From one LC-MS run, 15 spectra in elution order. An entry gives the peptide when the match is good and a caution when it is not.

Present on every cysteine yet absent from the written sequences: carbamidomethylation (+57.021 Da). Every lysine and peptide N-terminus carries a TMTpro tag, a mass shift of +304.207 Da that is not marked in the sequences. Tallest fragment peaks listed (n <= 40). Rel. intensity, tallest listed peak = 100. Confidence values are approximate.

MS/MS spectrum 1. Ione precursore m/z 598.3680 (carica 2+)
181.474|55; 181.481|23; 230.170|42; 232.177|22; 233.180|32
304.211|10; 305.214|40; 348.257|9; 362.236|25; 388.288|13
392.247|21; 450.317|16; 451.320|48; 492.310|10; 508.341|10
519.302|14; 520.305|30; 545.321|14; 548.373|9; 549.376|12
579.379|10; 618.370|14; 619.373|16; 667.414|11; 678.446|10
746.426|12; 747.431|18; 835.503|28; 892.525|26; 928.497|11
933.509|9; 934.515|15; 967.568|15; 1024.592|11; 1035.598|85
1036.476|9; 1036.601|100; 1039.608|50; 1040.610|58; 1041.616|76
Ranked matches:
- GPAGTGK, strong
Modifications: only the fixed ones
Chemical formula: C40[13C]14H92N10[15N]4O15
Calculated monoisotopic mass: 1194.7218 Da
Mass error: -0.3 ppm
Precursor neutral mass: 1194.721 Da
Order not fixed by the main ion series: P2-T5
Annotated peaks:
451.320	y1+
305.214	intact tag
362.236	b1+
508.341	y2+

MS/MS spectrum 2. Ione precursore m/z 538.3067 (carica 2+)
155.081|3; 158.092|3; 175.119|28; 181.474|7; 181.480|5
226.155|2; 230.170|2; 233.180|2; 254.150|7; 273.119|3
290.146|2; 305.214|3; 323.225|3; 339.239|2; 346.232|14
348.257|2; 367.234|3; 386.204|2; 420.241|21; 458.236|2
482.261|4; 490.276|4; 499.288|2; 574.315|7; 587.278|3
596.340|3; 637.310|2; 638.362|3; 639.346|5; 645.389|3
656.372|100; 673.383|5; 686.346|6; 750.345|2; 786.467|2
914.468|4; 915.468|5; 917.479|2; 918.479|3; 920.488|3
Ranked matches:
- DPGVLDR, very strong
Modifications: only the fixed ones
Chemical formula: C40[13C]7H79N11[15N]2O15
Calculated monoisotopic mass: 1074.5994 Da
Mass error: -0.5 ppm
Precursor neutral mass: 1074.599 Da
Order not fixed by the main ion series: P2-G3
Annotated peaks:
656.372	y6+
175.119	y1+
420.241	b1+
574.315	b3+
254.150	int PGV
673.383	b4+
639.346	y6-NH3+
482.261	int PGVLD
155.081	int PG
273.119	y2-NH3+
638.362	y6-H2O+
305.214	intact tag
645.389	a4+
367.234	int PGVL
158.092	y1-NH3+
386.204	y3-NH3+
290.146	y2+
499.288	b2-H2O+
786.467	b5+

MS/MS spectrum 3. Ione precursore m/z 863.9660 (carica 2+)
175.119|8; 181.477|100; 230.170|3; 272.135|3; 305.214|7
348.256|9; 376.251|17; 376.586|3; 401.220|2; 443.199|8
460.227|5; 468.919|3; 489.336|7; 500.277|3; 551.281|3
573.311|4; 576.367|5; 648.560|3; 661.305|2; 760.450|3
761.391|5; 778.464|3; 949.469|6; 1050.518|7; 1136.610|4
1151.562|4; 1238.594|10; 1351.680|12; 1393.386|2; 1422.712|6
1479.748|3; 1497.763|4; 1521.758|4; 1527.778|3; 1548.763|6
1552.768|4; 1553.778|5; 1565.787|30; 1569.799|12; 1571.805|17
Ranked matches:
- ALSTTSTSTINGNR, very strong
Modifications: only the fixed ones
Chemical formula: C64[13C]7H124N20[15N]2O27
Calculated monoisotopic mass: 1725.9182 Da
Mass error: -0.4 ppm
Protein: Cerebral cavernous malformations protein 2 homolog (Ccm2, Q8K2Y9)
Protein positions: 400-413
Organism: Mus musculus
Precursor neutral mass: 1725.917 Da
Order not fixed by the main ion series: S6-T7, S8-T9, N11-N13
Annotated peaks:
376.251	b1+
1351.680	y13+
1238.594	y12+
348.256	a1+
175.119	y1+
443.199	y4-NH3+
489.336	b2+
1050.518	y10+
305.214	intact tag
949.469	y9+
576.367	b3+
460.227	y4+
761.391	y7+
573.311	y5+
1136.610	b9-H2O+
1151.562	y11+
778.464	b5+
272.135	y2-NH3+
760.450	b5-H2O+

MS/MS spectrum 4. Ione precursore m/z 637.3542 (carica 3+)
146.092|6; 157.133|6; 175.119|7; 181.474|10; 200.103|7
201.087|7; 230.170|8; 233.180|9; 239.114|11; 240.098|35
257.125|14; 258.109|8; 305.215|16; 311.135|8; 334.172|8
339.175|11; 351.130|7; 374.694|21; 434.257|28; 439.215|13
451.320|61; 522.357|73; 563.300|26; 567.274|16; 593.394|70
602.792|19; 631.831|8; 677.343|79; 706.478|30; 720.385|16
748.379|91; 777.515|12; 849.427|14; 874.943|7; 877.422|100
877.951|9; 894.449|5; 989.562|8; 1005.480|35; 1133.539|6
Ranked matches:
- EENAEQQALAAK, very strong
Modifications: only the fixed ones
Chemical formula: C69[13C]14H138N18[15N]4O28
Calculated monoisotopic mass: 1909.0402 Da
Mass error: +0.3 ppm
Precursor neutral mass: 1909.041 Da
Order not fixed by the main ion series: none
Annotated peaks:
877.422	b5+
748.379	b4+
677.343	b3+
522.357	y2+
593.394	y3+
451.320	y1+
240.098	int EQ-H2O
1005.480	b6+
706.478	y4+
434.257	b1+
563.300	b2+
720.385	a4+
305.215	intact tag
849.427	a5+
257.125	int QQ
777.515	y5+
258.109	int EQ
201.087	int AE
200.103	int QA
1133.539	b7+

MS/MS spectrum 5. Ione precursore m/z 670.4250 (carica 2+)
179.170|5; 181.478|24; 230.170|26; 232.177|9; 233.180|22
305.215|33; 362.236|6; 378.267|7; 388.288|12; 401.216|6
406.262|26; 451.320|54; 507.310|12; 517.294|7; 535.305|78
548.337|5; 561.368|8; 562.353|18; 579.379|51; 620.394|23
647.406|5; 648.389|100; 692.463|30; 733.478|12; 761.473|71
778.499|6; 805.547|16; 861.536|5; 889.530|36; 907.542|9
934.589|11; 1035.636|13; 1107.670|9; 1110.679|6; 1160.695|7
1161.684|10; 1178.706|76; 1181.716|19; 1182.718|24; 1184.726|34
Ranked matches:
- GSVVLEK, moderate
Precursor neutral mass: 1338.835 Da
Annotated peaks:
451.320	y1+
889.530	b6+
305.215	intact tag
562.353	y2-H2O+
362.236	b1+
861.536	a6+
647.406	b4+
548.337	b3+

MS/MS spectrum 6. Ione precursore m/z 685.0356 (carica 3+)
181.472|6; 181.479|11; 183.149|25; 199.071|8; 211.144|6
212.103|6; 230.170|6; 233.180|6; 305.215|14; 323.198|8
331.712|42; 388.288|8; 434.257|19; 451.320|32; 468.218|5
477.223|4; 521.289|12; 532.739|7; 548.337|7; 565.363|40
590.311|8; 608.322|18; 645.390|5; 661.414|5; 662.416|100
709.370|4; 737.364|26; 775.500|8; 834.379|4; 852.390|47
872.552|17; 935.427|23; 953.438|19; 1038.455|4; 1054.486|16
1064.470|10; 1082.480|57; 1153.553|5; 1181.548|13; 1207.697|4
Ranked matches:
- ESSEDTEVPLPNK, very strong
Modifications: only the fixed ones
Chemical formula: C76[13C]14H147N17[15N]4O32
Calculated monoisotopic mass: 2052.0872 Da
Mass error: -1.1 ppm
Protein: Protein SON (Son, Q9QX47)
Protein positions: 1726-1738
Organism: Mus musculus
Precursor neutral mass: 2052.085 Da
Order not fixed by the main ion series: none
Annotated peaks:
662.416	y3+
1082.480	b7+
852.390	b5+
331.712	y3++
565.363	y2+
451.320	y1+
737.364	b4+
183.149	int PL-CO
935.427	b6-H2O+
953.438	b6+
434.257	b1+
608.322	b3+
872.552	y5+
1054.486	a7+
305.215	intact tag
1181.548	b8+
521.289	b2+
1064.470	b7-H2O+
323.198	y3-NH3++
590.311	b3-H2O+
775.500	y4+
548.337	y2-NH3+
211.144	int PL
212.103	int PN
1153.553	a8+
645.390	y3-NH3+
709.370	a4+
834.379	b5-H2O+

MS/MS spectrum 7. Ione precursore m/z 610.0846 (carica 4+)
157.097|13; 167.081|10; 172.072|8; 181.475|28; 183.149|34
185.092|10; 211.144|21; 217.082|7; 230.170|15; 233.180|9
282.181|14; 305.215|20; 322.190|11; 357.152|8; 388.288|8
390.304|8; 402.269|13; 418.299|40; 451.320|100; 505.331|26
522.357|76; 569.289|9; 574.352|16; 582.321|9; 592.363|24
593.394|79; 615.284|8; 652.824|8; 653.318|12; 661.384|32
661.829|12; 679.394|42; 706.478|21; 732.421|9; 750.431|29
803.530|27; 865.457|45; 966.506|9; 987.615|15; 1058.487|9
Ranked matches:
- LSSSADTNGNAQPSPLAAK, very strong
Modifications: only the fixed ones
Chemical formula: C91[13C]14H175N25[15N]4O36
Calculated monoisotopic mass: 2436.3106 Da
Mass error: -0.5 ppm
Protein: Sorbin and SH3 domain-containing protein 1 (Sorbs1, Q62417)
Protein positions: 83-101
Organism: Mus musculus
Precursor neutral mass: 2436.309 Da
Order not fixed by the main ion series: N8-Q12, P13-S14
Annotated peaks:
451.320	y1+
593.394	y3+
522.357	y2+
865.457	b6+
679.394	b4+
418.299	b1+
183.149	int PL-CO
661.384	b4-H2O+
750.431	b5+
803.530	y5+
505.331	b2+
592.363	b3+
211.144	int PL
706.478	y4+
305.215	intact tag
574.352	b3-H2O+
987.615	y7+
282.181	int PLA
402.269	y5++
157.097	int PS-CO
185.092	int PS
167.081	int PS-H2O
732.421	b5-H2O+
966.506	b7+
357.152	int NGNA
390.304	a1+
172.072	int NG
217.082	int DT

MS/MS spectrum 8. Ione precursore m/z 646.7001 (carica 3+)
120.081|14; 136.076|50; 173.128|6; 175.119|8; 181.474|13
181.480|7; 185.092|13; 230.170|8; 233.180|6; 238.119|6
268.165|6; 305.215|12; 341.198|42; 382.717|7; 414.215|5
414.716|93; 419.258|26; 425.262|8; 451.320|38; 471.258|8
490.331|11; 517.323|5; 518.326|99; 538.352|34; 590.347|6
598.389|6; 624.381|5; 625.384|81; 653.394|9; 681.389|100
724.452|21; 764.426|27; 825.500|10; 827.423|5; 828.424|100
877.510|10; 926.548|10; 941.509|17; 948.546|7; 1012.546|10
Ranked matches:
- NVYM[Oxidation]LATTVSSK, very strong
Modifications: oxidation on M4
Chemical formula: C73[13C]14H146N16[15N]4O26S
Calculated monoisotopic mass: 1937.0789 Da
Mass error: -0.2 ppm
Precursor neutral mass: 1937.078 Da
Order not fixed by the main ion series: none
Annotated peaks:
828.424	b4+
681.389	b3+
518.326	b2+
625.384	y3+
136.076	imm Y
451.320	y1+
538.352	y2+
764.426	b4-CH4SO+
419.258	b1+
724.452	y4+
941.509	b5+
305.215	intact tag
490.331	a2+
1012.546	b6+
926.548	y6+
877.510	b5-CH4SO+
825.500	y5+
653.394	a3+
948.546	b6-CH4SO+

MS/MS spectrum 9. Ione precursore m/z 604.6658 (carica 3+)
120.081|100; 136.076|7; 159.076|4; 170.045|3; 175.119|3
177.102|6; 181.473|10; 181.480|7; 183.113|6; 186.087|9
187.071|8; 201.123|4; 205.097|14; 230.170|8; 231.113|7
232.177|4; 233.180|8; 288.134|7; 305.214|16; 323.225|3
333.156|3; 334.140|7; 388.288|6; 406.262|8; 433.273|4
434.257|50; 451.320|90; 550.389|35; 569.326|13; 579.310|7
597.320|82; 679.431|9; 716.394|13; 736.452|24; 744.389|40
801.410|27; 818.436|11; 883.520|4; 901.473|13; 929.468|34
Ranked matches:
- EYFGQFGEVK, very strong
Modifications: only the fixed ones
Chemical formula: C73[13C]14H128N14[15N]4O23
Calculated monoisotopic mass: 1810.9751 Da
Mass error: +0.3 ppm
Precursor neutral mass: 1810.976 Da
Order not fixed by the main ion series: none
Annotated peaks:
120.081	imm F
451.320	y1+
597.320	b2+
434.257	b1+
744.389	b3+
550.389	y2+
929.468	b5+
801.410	b4+
736.452	y4+
305.214	intact tag
205.097	int FG
901.473	a5+
569.326	a2+
716.394	a3+
186.087	int GQ
679.431	y3+
406.262	a1+
187.071	int GE
136.076	imm Y
334.140	int FGE
579.310	b2-H2O+
177.102	int FG-CO
883.520	y5+
159.076	int GE-CO
333.156	int FGQ

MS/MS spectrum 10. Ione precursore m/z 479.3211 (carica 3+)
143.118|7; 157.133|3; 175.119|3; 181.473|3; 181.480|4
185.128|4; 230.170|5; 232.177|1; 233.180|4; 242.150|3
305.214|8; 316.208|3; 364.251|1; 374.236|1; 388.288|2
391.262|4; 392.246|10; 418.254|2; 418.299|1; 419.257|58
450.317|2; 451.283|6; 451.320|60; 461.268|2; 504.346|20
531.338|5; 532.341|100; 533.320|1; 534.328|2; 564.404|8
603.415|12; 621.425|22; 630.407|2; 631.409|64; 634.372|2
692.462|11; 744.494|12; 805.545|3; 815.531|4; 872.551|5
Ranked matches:
- NLVLAGIK, very strong
Modifications: only the fixed ones
Chemical formula: C54[13C]14H120N12[15N]4O16
Calculated monoisotopic mass: 1434.9419 Da
Mass error: -0.3 ppm
Precursor neutral mass: 1434.941 Da
Order not fixed by the main ion series: none
Annotated peaks:
532.341	b2+
631.409	b3+
451.320	y1+
419.257	b1+
621.425	y3+
504.346	a2+
603.415	a3+
744.494	b4+
692.462	y4+
305.214	intact tag
564.404	y2+
872.551	b6+
391.262	a1+
815.531	b5+
185.128	int LA
805.545	y5+
242.150	int LAG
157.133	int LA-CO

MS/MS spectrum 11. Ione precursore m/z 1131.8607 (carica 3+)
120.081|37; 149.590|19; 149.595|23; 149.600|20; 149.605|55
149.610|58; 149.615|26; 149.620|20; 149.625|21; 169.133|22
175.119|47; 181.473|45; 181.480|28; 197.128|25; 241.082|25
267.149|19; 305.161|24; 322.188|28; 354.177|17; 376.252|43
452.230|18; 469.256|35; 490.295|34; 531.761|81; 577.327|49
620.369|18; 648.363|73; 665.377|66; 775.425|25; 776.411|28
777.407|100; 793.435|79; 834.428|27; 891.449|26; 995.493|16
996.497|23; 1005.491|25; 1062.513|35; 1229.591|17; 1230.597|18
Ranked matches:
- ANSAEGGNGLEEDVSAEETSFSDQPVFFR, very strong
Modifications: only the fixed ones
Chemical formula: C139[13C]7H218N36[15N]2O55
Calculated monoisotopic mass: 3392.5605 Da
Mass error: -0.1 ppm
Protein: Autophagy-related protein 2 homolog B (Atg2b, Q80XK6)
Protein positions: 1778-1806
Organism: Mus musculus
Precursor neutral mass: 3392.560 Da
Order not fixed by the main ion series: L10-T19, S20-F21, S22-D23, P25-V26
Annotated peaks:
777.407	b5+
793.435	y6+
648.363	b4+
665.377	y5+
577.327	b3+
175.119	y1+
376.252	b1+
120.081	imm F
469.256	y3+
1062.513	b9+
490.295	b2+
776.411	y6-NH3+
322.188	y2+
834.428	b6+
891.449	b7+
197.128	int PV
1005.491	b8+
305.161	y2-NH3+
169.133	int PV-CO
620.369	a4+
452.230	y3-NH3+
1230.597	y10+ 13C
1229.591	y10+
995.493	y8+

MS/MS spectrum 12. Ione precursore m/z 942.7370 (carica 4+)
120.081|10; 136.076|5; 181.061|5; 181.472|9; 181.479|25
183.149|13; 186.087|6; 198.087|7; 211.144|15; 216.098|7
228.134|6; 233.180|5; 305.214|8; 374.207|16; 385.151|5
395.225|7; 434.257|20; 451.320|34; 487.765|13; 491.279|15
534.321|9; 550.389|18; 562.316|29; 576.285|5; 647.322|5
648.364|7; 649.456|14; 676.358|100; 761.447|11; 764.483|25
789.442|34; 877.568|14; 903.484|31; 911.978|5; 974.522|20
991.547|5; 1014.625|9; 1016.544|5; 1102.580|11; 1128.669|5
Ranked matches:
- EGANINAQSQNGFTPLYMAAQENHIDVVK, very strong
Modifications: only the fixed ones
Chemical formula: C152[13C]14H261N41[15N]4O52S
Calculated monoisotopic mass: 3766.9234 Da
Mass error: -1.2 ppm
Precursor neutral mass: 3766.919 Da
Order not fixed by the main ion series: S9-T14, P15-E22
Annotated peaks:
676.358	b4+
451.320	y1+
789.442	b5+
903.484	b6+
562.316	b3+
764.483	y4+
974.522	b7+
434.257	b1+
550.389	y2+
374.207	int PLY
211.144	int PL
491.279	b2+
649.456	y3+
877.568	y5+
183.149	int PL-CO
761.447	a5+
1102.580	b8+
120.081	imm F
534.321	a3+
1014.625	y6+
305.214	intact tag
216.098	int QS
648.364	a4+
198.087	int QS-H2O
186.087	int AN
228.134	int NI
136.076	imm Y
576.285	int PLYMA
1016.544	y15++
1128.669	y7+
647.322	int PLYMAA

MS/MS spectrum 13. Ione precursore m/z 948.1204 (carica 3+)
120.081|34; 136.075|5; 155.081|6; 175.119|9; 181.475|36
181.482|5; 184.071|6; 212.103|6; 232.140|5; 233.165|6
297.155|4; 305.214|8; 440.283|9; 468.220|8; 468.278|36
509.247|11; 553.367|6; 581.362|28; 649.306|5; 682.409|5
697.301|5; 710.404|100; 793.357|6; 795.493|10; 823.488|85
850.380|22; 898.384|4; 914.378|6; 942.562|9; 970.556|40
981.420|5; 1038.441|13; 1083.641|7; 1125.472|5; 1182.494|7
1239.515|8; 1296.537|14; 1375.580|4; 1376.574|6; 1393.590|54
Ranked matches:
- YIELFLNSTPGGGSGM[Oxidation]GGSGMGGYGR, moderate
- YIELFLNSTPGGGSGMGGSGM[Oxidation]GGYGR, very weak
Precursor neutral mass: 2841.339 Da
Annotated peaks (first sequence):
710.404	b3+
823.488	b4+
1393.590	y17-CH4SO+
970.556	b5+
468.278	b1+
120.081	imm F
581.362	b2+
1296.537	y16-CH4SO+
1038.441	y12-CH4SO+
509.247	y5+
795.493	a4+
942.562	a5+
440.283	a1+
175.119	y1+
305.214	intact tag
1239.515	y15-CH4SO+
1083.641	b6+
1182.494	y14-CH4SO+
212.103	int PGG
155.081	int PG
553.367	a2+
1125.472	y13-CH4SO+
981.420	y11-CH4SO+
136.075	imm Y
232.140	y2+
682.409	a3+
898.384	y10+

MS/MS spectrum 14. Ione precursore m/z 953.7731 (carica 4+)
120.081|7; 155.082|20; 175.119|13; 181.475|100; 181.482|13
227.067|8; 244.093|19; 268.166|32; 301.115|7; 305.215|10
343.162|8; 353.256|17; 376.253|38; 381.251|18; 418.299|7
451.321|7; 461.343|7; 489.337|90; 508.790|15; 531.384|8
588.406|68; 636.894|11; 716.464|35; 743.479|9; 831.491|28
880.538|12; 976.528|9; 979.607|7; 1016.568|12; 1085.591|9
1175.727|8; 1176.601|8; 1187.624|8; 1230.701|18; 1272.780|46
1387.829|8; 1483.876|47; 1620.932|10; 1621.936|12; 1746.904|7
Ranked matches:
- AIVQDQGCLPGLILFM[Oxidation]DHPNPPVVHSALLALR, strong
Modifications: oxidation on M16
Chemical formula: C166[13C]7H280N44[15N]2O46S2
Calculated monoisotopic mass: 3811.0602 Da
Mass error: +0.8 ppm
Precursor neutral mass: 3811.063 Da
Order not fixed by the main ion series: Q6-G7, L9-D17, P19-N20, P22-V23, S26-L31
Annotated peaks:
489.337	b2+
588.406	b3+
1483.876	y14+
1272.780	y12+
376.253	b1+
716.464	b4+
268.166	int LPG
831.491	b5+
155.082	int PG
244.093	int QD
381.251	int LPGL
175.119	y1+
880.538	y8+
1016.568	b7+
1621.936	y15+ 13C
636.894	y12++
305.215	intact tag
1620.932	y15+
743.479	y7+
1175.727	y11+
343.162	int VQD
1176.601	b8+
979.607	y9+
301.115	int DQG
461.343	a2+
120.081	imm F

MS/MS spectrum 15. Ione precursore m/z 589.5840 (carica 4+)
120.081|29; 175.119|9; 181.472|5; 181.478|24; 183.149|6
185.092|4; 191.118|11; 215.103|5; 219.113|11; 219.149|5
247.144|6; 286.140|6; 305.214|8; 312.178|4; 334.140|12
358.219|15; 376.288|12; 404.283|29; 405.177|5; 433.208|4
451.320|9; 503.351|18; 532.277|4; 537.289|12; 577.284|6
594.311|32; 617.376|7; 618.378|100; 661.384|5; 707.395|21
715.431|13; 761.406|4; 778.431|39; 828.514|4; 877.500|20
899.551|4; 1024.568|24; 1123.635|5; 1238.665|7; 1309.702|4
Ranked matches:
- VVDPLAFADVFVALGPQHR, very strong
Modifications: only the fixed ones
Chemical formula: C104[13C]7H172N26[15N]2O28
Calculated monoisotopic mass: 2354.3071 Da
Mass error: -0.1 ppm
Protein: Hyaluronan and proteoglycan link protein 4 (Hapln4, Q80WM4)
Protein positions: 90-108
Organism: Mus musculus
Precursor neutral mass: 2354.307 Da
Order not fixed by the main ion series: P16-Q17
Annotated peaks:
618.378	b3+
778.431	y7+
594.311	y5+
404.283	b1+
120.081	imm F
1024.568	y9+
707.395	y6+
877.500	y8+
503.351	b2+
715.431	b4+
537.289	y4+
334.140	int FAD
376.288	a1+
191.118	int AF-CO
219.113	int AF
175.119	y1+
305.214	intact tag
1238.665	y11+
286.140	int ADV
247.144	int VF
577.284	y5-NH3+
405.177	int AFAD
1123.635	y10+
215.103	int VD
219.149	int VF-CO
899.551	b6+
433.208	int FADV
828.514	b5+
1309.702	y12+
761.406	y7-NH3+
312.178	y2+

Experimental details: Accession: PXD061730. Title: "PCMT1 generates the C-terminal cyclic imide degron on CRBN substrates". Species in the dataset: Homo sapiens and Mus musculus. Conditions of this sample: run type: fraction series; material: hippocampus; tmt channels: wild type and Crbn knockout mice (4 each); fraction: 10. The sample was digested using trypsin. MS2 spectra: HCD, acquired on Orbitrap Eclipse.